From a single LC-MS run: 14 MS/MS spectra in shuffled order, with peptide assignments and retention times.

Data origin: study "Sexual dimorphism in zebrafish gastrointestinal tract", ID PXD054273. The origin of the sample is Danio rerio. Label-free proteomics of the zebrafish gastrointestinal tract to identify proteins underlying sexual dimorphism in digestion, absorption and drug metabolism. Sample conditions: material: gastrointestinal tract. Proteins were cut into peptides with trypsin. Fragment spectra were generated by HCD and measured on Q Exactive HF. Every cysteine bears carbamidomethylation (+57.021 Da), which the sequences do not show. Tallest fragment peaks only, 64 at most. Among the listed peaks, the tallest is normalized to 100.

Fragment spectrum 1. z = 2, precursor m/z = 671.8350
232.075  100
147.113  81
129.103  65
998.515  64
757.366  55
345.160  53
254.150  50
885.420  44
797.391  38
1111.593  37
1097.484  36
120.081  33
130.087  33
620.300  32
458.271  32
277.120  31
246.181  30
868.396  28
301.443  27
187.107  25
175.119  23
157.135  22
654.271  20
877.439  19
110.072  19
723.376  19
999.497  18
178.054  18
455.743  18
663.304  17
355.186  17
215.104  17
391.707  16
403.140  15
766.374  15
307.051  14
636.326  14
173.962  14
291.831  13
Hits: {"ACLLQHDCVVK": "99%"}
Fragment assignments:
ion	m/z
immonium H	110.072
y1-H2O	129.103
y1-NH3	130.087
y1	147.113
b2	232.075
y2	246.181
b3	345.160
y5	620.300
y10++	636.326
y6	757.366
y7-NH3	868.396
y7	885.420
y8	998.515
b9	1097.484
y9	1111.593
RT: 18.4 min

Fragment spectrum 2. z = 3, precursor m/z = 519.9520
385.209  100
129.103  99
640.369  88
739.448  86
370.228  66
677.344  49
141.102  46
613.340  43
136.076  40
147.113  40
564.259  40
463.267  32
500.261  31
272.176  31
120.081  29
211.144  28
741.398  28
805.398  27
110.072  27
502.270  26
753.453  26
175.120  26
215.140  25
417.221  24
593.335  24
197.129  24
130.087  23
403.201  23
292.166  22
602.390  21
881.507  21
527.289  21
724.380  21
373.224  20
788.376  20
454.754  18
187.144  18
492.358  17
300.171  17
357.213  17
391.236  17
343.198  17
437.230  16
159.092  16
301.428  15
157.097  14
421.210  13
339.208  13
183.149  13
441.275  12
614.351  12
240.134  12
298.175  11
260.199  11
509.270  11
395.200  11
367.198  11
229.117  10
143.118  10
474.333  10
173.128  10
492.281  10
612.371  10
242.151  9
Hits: {"KVDPSLLQIM(ox)NQR": "99%"}
Fragment assignments:
ion	m/z
y1	175.120
b2-NH3	211.144
internal-PSL	298.175
b3	343.198
y6++	403.201
y3	417.221
y4-CH4SO	500.261
internal-LQIM(ox)	502.270
b5-H2O	509.270
b5	527.289
y4	564.259
a6	612.371
y5-CH4SO	613.340
b6	640.369
y5	677.344
y6-CH4SO	741.398
b7	753.453
y6-NH3	788.376
y6	805.398
b8	881.507
RT: 34.5 min

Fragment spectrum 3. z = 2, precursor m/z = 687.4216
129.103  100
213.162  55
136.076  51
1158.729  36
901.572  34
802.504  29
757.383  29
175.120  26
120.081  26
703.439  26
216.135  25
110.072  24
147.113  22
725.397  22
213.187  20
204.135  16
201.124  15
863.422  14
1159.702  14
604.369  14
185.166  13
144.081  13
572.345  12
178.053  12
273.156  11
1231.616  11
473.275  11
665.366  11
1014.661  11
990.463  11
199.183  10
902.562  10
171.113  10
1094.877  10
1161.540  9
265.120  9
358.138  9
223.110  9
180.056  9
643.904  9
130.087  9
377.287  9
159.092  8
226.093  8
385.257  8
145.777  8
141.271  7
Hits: {"SKGSIVVVSSLLGK": "99%"}
Fragment assignments:
ion	m/z
y1-H2O	129.103
y1-NH3	130.087
y1	147.113
y2	204.135
b2	216.135
b3	273.156
b5	473.275
b6	572.345
y6	604.369
y13++	643.904
y7	703.439
y8	802.504
y9	901.572
y10	1014.661
y12	1158.729
RT: 52.6 min

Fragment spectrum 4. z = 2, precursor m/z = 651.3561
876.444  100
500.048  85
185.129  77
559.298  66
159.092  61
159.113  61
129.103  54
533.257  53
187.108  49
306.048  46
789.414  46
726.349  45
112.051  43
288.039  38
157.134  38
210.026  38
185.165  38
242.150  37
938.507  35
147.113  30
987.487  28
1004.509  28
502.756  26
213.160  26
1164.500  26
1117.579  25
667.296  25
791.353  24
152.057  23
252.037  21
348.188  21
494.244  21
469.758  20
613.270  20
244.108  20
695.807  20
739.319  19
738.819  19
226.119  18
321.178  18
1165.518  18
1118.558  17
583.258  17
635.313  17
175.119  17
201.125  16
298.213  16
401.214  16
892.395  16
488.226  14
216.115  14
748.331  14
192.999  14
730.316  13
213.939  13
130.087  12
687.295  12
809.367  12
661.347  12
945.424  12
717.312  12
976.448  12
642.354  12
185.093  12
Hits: {"ALLQSGAKPDSSK": "99%"}
Fragment assignments:
ion	m/z
y1-H2O	129.103
y1-NH3	130.087
y1	147.113
a2	157.134
b2	185.129
b3	298.213
y3	321.178
y10-NH3++	494.244
y10++	502.756
y5	533.257
y11++	559.298
p-H2O++	642.354
y6	661.347
y8	789.414
y9	876.444
y10-NH3	987.487
y10	1004.509
y11	1117.579
RT: 9.1 min

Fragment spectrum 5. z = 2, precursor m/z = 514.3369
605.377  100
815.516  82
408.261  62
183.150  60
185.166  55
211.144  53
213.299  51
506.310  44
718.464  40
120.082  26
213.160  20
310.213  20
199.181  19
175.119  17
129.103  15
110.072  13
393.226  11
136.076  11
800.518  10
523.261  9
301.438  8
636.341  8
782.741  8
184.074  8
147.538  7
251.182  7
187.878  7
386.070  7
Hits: {"LVPLVLAFR": "99%"}
Fragment assignments:
ion	m/z
immonium F	120.082
y1	175.119
internal-PL-CO	183.150
a2	185.166
internal-PL	211.144
b2	213.160
b3	310.213
y3	393.226
y7++	408.261
y4	506.310
y5	605.377
y6	718.464
y7	815.516
RT: 72.3 min

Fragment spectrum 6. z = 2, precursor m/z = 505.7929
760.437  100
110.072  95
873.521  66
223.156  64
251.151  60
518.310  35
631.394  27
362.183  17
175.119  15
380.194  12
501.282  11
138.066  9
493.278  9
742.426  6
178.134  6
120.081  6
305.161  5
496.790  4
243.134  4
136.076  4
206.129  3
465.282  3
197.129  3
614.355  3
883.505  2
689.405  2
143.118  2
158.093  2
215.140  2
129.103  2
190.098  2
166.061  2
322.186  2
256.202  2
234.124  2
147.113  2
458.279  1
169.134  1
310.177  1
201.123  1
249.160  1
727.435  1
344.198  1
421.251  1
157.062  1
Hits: {"HLEIPVFR": "99%"}
Fragment assignments:
ion	m/z
immonium H	110.072
immonium F	120.081
y1-NH3	158.093
internal-PV-CO	169.134
y1	175.119
internal-PV	197.129
internal-LE-CO	215.140
a2	223.156
internal-LE	243.134
b2	251.151
y2-NH3	305.161
y2	322.186
internal-PVF	344.198
b3-H2O	362.183
b3	380.194
a4	465.282
b4	493.278
p-H2O++	496.790
y4-NH3	501.282
y4	518.310
y5	631.394
b6	689.405
y6-H2O	742.426
y6	760.437
y7	873.521
RT: 49.9 min

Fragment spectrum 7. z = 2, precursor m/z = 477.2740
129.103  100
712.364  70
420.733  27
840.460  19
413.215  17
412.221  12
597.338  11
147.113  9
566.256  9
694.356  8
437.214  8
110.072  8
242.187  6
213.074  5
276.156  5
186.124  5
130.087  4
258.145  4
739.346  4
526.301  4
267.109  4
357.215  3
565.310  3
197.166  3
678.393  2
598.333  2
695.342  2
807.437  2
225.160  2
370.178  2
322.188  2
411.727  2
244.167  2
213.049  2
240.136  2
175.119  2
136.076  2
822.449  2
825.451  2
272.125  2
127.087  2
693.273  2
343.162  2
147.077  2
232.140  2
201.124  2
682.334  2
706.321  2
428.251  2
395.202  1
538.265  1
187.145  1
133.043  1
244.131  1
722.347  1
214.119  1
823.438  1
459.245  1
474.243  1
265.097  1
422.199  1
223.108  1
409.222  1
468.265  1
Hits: {"LKDALHEK": "90%", "IKDAIHEK": "5%"}
Fragment assignments (best match):
ion	m/z
immonium H	110.072
y1-H2O	129.103
y1-NH3	130.087
y1	147.113
b2-NH3	225.160
b2	242.187
internal-KD	244.131
y2-H2O	258.145
internal-HE	267.109
y2	276.156
internal-ALH	322.188
b3	357.215
y3-H2O	395.202
y7-H2O++	411.727
y7-NH3++	412.221
y3	413.215
y7++	420.733
b4	428.251
internal-DALH	437.214
y4	526.301
y5	597.338
b6	678.393
y6-H2O	694.356
y6-NH3	695.342
y6	712.364
b7	807.437
y7-H2O	822.449
y7-NH3	823.438
y7	840.460
RT: 6.2 min

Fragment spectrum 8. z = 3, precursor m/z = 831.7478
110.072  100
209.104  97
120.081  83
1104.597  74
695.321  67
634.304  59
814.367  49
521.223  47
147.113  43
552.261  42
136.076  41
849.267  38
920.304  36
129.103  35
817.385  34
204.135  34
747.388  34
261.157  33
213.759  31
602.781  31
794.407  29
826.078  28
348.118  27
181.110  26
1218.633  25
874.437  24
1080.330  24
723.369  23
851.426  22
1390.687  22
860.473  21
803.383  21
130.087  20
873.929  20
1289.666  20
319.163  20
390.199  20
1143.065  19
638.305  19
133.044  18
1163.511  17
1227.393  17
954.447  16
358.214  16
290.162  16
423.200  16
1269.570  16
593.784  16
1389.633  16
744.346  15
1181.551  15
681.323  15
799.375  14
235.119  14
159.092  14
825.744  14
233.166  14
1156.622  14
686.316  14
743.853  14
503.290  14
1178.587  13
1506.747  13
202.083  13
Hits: {"HAVDVTLDHDTANPFLILSDDGK": "99%"}
Fragment assignments:
ion	m/z
immonium H	110.072
immonium F	120.081
y1-H2O	129.103
y1-NH3	130.087
y1	147.113
a2	181.110
y2	204.135
b2	209.104
b3-H2O	290.162
y3	319.163
internal-PFL	358.214
b4	423.200
y5	521.223
b10++	552.261
b11-H2O++	593.784
b11++	602.781
y6	634.304
b12++	638.305
b13-H2O++	686.316
b13++	695.321
b14++	743.853
y7	747.388
b15++	817.385
p-H2O+++	825.744
p-NH3+++	826.078
b8	851.426
y8	860.473
b16++	873.929
b16++ isotope	874.437
y10	1104.597
y21++	1143.065
y22++	1178.587
y11	1218.633
y12	1289.666
b13	1389.633
RT: 70.6 min

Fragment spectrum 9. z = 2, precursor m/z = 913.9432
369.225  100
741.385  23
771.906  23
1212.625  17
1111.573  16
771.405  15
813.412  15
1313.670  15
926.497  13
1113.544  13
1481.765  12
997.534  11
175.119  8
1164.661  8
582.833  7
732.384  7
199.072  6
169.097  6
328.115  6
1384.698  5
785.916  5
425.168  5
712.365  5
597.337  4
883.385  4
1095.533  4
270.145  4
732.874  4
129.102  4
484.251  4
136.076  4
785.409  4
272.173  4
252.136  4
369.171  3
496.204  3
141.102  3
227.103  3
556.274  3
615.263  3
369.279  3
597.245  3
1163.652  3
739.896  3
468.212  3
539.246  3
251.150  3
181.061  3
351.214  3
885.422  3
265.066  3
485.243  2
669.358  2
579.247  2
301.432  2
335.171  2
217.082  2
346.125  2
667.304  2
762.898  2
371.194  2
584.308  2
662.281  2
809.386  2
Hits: {"ESEPATTNALTDLDPPR": "99%"}
Fragment assignments:
ion	m/z
internal-PA-CO	141.102
internal-PA	169.097
y1	175.119
b2-H2O	199.072
b2	217.082
internal-EP	227.103
internal-PAT-H2O	252.136
internal-PAT	270.145
y2	272.173
b3-H2O	328.115
b3	346.125
y3-H2O	351.214
y3	369.225
internal-PATT	371.194
b4-H2O	425.168
y4	484.251
b5-H2O	496.204
internal-PATTNA	556.274
y5	597.337
b6	615.263
y6	712.365
y14-H2O++	732.384
y14-NH3++	732.874
y14++	741.385
y7	813.412
b9-H2O	883.385
y8	926.497
y9	997.534
y10	1111.573
y11	1212.625
y12	1313.670
y13	1384.698
y14	1481.765
RT: 49.7 min

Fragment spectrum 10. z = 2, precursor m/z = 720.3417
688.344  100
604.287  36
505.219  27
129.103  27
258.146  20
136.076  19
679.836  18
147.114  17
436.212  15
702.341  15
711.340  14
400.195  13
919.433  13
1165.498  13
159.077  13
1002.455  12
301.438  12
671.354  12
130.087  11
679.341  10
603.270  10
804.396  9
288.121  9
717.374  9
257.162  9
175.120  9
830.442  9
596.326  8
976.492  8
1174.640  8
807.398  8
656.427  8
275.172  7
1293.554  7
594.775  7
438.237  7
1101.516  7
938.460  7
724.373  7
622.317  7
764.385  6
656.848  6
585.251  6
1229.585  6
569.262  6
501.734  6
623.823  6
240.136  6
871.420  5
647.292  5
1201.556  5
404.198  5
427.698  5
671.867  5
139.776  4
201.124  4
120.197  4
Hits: {"ENRPVQM(ox)MYQK": "90%", "ENRPVQMM(ox)YQK": "5%"}
Fragment assignments (best match):
ion	m/z
y1-H2O	129.103
y1-NH3	130.087
immonium Y	136.076
y1	147.114
y2-H2O	257.162
y2-NH3	258.146
y2	275.172
b3	400.195
b7-NH3++	427.698
b7++	436.212
y3	438.237
b8++	501.734
b5	596.326
internal-PVQM(ox)M	603.270
b10++	647.292
p-CH4SO++	688.344
p-H2O++	711.340
b6	724.373
b7	871.420
b8-CH4SO	938.460
y8-CH4SO	976.492
b8	1002.455
b9-CH4SO	1101.516
b9	1165.498
b10-CH4SO	1229.585
b10	1293.554
RT: 10.8 min

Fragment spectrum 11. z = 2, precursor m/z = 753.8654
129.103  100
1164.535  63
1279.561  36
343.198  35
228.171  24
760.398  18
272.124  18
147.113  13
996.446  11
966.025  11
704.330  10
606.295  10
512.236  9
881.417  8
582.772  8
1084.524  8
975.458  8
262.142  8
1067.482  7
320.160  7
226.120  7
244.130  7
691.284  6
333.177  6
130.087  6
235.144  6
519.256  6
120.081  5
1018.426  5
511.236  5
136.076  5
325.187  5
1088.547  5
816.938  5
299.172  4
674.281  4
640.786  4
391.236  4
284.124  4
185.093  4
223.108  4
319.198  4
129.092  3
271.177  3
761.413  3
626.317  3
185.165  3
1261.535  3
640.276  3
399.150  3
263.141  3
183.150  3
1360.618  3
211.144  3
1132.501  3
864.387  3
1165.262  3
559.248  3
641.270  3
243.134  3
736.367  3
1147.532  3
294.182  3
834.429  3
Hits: {"VKDPADQFSWADK": "99%"}
Fragment assignments:
ion	m/z
immonium F	120.081
y1-H2O	129.103
y1-NH3	130.087
y1	147.113
b2-NH3	211.144
b2	228.171
y2-H2O	244.130
y2	262.142
internal-DPA	284.124
b3-H2O	325.187
y3	333.177
b3	343.198
internal-DPAD	399.150
y4	519.256
internal-PADQF	559.248
y10++	582.772
y5	606.295
b6	626.317
y11++	640.276
y12++	704.330
b7-H2O	736.367
y7-NH3	864.387
y7	881.417
y8	996.446
y9	1067.482
y10	1164.535
y11-H2O	1261.535
y11	1279.561
b12	1360.618
RT: 42.1 min

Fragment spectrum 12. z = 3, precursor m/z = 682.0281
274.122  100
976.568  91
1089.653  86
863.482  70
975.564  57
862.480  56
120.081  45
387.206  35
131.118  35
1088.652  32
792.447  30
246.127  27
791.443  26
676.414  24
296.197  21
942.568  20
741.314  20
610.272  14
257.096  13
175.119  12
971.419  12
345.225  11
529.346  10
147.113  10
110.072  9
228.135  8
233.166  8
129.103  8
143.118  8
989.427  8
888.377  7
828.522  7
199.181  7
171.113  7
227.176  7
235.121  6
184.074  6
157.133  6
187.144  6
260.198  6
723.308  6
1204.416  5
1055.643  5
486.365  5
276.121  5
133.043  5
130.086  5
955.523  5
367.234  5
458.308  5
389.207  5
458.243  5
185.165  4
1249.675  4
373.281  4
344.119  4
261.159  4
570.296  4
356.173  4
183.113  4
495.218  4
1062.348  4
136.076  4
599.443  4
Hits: {"HPNFNMFTINNDILLIK": "99%"}
Fragment assignments:
ion	m/z
immonium H	110.072
immonium F	120.081
y1-H2O	129.103
y1-NH3	130.086
y1	147.113
y3++	187.144
b2	235.121
y2	260.198
y3	373.281
y4	486.365
b8++	495.218
y5	599.443
b5	610.272
b12++	723.308
b6	741.314
y7	828.522
b7	888.377
y8	942.568
b8-H2O	971.419
b8	989.427
y9	1055.643
Probable co-eluting peptide: LCILADFAIGIR, charge 2, m/z 681.38; its peaks: y1 175.119, b2 274.122, y3 345.225, b3 387.206, y4 458.308, y5 529.346, y6 676.414, y7 791.443, y8 862.480, y9 975.564, y10 1088.652
RT: 74.8 min

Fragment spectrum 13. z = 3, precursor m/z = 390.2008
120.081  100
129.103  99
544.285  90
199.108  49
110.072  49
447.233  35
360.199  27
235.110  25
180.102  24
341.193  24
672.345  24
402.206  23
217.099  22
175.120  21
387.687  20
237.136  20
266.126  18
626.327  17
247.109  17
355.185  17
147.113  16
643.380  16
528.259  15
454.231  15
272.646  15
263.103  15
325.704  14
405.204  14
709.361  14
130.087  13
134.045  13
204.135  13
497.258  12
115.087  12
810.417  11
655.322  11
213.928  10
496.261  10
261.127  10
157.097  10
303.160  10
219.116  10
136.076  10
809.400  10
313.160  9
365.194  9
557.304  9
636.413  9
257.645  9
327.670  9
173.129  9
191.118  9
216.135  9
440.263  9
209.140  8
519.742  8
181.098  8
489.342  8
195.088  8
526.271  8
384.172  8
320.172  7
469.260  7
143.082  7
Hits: {"IM(ox)VHQPSGGAR": "99%"}
Fragment assignments:
ion	m/z
immonium H	110.072
y1	175.120
b2	261.127
y6++	272.646
b5++	313.160
y7-H2O++	327.670
b3	360.199
internal-VHQ	365.194
internal-M(ox)VH	384.172
b7++	405.204
y5	447.233
a4	469.260
y10-CH4SO++	496.261
b4	497.258
y10-NH3++	519.742
y6-H2O	526.271
y10++	528.259
y6	544.285
y7-NH3	655.322
y7	672.345
b7	809.400
RT: 8.4 min

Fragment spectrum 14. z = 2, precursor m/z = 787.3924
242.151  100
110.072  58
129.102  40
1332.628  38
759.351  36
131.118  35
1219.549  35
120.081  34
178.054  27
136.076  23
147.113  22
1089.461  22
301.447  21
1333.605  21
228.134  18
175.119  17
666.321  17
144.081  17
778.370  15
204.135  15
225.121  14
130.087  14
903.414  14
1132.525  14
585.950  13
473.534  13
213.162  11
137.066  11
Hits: {"LQLSTQFDNWHGK": "99%"}
Fragment assignments:
ion	m/z
immonium H	110.072
immonium F	120.081
y1-H2O	129.102
y1-NH3	130.087
y1	147.113
y2	204.135
b2-NH3	225.121
b2	242.151
y7	903.414
y9	1132.525
y10	1219.549
y11	1332.628
RT: 50.1 min